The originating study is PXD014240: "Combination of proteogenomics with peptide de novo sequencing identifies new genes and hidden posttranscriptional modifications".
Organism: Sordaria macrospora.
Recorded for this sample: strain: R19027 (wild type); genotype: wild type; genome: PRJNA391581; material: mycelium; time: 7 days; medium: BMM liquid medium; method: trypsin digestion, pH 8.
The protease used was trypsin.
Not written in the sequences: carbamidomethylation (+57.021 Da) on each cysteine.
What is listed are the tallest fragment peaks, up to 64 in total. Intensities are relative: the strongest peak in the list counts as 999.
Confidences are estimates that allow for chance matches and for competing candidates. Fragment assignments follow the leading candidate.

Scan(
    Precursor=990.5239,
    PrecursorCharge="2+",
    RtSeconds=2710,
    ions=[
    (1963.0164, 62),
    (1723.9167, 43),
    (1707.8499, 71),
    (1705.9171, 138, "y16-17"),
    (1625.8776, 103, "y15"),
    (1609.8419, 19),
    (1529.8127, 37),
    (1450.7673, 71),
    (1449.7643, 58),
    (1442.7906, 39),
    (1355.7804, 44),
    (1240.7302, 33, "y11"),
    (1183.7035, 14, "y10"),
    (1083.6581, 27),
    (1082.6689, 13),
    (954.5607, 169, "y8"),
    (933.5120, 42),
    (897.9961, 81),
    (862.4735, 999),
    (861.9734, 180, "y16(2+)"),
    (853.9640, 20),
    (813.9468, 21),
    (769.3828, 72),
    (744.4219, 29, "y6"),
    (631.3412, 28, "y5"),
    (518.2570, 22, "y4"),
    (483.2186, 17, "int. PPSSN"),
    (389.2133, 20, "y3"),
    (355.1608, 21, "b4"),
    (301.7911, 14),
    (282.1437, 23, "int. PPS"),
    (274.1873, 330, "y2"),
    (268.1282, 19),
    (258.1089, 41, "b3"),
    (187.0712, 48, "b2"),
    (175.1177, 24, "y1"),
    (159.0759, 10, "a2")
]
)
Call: DAAPPSSNGTKPILIEDVR
Conf.: very high
Other contenders: none found
Precursor mass error: +0.4 ppm
Share of listed intensity explained: 42%
Backbone bonds with an ion: 12 of 18
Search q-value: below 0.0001
Protein match: Uncharacterized protein (SMACR_12071, A0A8S8ZY69)
Residues: 1232-1250
Order taken from the database: D1-A2, P5-N8, T10-K11, P12-I13